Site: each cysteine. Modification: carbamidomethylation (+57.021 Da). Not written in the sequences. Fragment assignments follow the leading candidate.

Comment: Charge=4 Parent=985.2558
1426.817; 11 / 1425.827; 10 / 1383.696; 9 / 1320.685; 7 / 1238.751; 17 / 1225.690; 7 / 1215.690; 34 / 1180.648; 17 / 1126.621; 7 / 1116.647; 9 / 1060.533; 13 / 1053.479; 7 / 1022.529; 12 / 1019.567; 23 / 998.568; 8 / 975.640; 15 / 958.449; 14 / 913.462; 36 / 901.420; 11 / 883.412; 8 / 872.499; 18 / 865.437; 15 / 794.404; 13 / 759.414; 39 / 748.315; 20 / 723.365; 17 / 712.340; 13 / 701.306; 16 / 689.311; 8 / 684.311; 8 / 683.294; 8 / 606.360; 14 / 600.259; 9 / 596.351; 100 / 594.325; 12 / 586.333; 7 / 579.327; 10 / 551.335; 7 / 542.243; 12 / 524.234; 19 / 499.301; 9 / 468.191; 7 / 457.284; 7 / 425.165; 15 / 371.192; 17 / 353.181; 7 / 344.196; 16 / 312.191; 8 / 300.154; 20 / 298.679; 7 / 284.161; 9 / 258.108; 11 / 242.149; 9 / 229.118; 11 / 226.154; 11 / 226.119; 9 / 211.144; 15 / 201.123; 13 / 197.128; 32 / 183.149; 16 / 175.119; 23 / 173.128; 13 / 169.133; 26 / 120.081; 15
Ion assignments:
- 175.119: y1
- 499.301: y4
- 596.351: y5
- 298.679: y5²⁺
- 759.414: y6
- 872.499: y7
- 1019.567: y8
- 1215.690: y10
- 1425.827: y12
- 201.123: b2
- 901.420: b9
- 579.327: y5-NH3
- 883.412: b9-H2O
- 173.128: a2
- 284.161: int PVS
- 312.191: int PLT
- 344.196: int PVF
- 353.181: int PPSA
- 371.192: int LQE
- 457.284: int LPVF
- 594.325: int PPSALQ
- 600.259: int PVSSND
- 120.081: Imm-F
Proposed peptide: TVPVSSNDTPPSALQEAAPLTSSM[Oxidation]DPLPVFLYPPVQR
Reliability: 0.90
Modified residues: oxidation on M24
Mass error: +3.1 ppm
Backbone bonds with an ion: 10 of 36
Protein: Pogo transposable element with ZNF domain (POGZ, Q7Z3K3)
Location: 699-735
Organism: Homo sapiens

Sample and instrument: Taxon: Homo sapiens. Conditions of this sample: material: breast tumour tissue (FFPE) spiked with super-SILAC mix. Digestion was done with trypsin. Dissociation method: HCD.